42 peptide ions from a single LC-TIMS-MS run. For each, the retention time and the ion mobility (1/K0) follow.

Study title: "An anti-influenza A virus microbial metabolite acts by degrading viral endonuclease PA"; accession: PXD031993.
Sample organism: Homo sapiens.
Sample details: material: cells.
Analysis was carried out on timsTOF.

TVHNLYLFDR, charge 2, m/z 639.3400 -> 1/K0 0.964, RT 41.1 min
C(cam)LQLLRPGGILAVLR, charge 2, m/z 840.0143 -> 1/K0 1.127, RT 77.8 min
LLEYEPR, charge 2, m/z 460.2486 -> 1/K0 0.836, RT 26.0 min
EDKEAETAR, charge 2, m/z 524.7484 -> 1/K0 0.842, RT 2.6 min
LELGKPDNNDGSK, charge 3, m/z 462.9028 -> 1/K0 0.776, RT 12.1 min
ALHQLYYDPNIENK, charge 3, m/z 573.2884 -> 1/K0 0.840, RT 34.1 min
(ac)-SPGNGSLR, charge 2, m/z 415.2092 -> 1/K0 0.784, RT 10.0 min
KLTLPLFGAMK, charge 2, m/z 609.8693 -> 1/K0 0.963, RT 63.7 min
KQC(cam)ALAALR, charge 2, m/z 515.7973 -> 1/K0 0.867, RT 16.5 min
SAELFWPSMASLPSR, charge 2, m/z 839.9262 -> 1/K0 1.072, RT 76.2 min
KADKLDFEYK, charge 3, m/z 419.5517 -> 1/K0 0.774, RT 18.9 min
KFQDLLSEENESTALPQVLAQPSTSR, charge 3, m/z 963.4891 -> 1/K0 1.021, RT 64.6 min
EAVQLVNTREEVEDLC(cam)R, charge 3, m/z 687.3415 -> 1/K0 0.888, RT 42.8 min
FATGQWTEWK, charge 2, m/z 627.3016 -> 1/K0 0.929, RT 49.2 min
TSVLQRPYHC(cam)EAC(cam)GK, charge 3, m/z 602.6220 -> 1/K0 0.869, RT 10.9 min
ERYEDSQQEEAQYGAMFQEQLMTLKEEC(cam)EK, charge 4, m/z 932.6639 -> 1/K0 1.102, RT 65.4 min
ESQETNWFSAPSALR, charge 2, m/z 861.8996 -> 1/K0 1.076, RT 57.6 min
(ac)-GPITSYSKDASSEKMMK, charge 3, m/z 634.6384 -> 1/K0 0.960, RT 23.6 min
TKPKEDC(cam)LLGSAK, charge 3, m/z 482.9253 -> 1/K0 0.771, RT 10.1 min
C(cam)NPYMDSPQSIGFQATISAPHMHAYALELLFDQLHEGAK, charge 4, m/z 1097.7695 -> 1/K0 1.224, RT 82.4 min
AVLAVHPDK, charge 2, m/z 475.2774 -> 1/K0 0.840, RT 13.1 min
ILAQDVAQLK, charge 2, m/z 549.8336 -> 1/K0 0.942, RT 36.7 min
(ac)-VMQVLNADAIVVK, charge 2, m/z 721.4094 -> 1/K0 1.020, RT 48.6 min
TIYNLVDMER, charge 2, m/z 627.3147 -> 1/K0 0.936, RT 51.8 min
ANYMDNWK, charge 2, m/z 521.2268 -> 1/K0 0.840, RT 29.6 min
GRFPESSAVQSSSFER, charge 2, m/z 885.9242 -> 1/K0 1.089, RT 26.5 min
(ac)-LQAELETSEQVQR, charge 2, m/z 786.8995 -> 1/K0 1.089, RT 48.4 min
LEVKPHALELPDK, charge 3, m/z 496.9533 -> 1/K0 0.862, RT 31.1 min
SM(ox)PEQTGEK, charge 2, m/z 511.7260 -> 1/K0 0.807, RT 6.1 min
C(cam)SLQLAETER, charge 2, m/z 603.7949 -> 1/K0 0.922, RT 24.6 min
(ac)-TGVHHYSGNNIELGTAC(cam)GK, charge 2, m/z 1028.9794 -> 1/K0 1.199, RT 23.5 min
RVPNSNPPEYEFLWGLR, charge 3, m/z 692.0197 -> 1/K0 0.858, RT 67.7 min
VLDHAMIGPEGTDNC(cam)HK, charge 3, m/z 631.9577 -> 1/K0 0.929, RT 19.5 min
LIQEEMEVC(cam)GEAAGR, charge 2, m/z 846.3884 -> 1/K0 1.070, RT 34.5 min
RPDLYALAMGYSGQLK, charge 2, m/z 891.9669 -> 1/K0 1.139, RT 62.2 min
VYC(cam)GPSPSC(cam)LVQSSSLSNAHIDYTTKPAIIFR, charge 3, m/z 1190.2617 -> 1/K0 1.154, RT 64.9 min
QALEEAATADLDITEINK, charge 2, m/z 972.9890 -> 1/K0 1.164, RT 57.7 min
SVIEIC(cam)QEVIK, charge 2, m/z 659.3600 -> 1/K0 0.972, RT 49.4 min
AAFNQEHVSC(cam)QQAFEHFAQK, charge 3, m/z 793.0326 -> 1/K0 1.026, RT 33.7 min
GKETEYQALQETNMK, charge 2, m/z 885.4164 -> 1/K0 1.095, RT 22.2 min
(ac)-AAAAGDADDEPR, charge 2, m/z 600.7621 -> 1/K0 0.927, RT 15.0 min
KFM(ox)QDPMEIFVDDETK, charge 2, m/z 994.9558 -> 1/K0 1.174, RT 57.6 min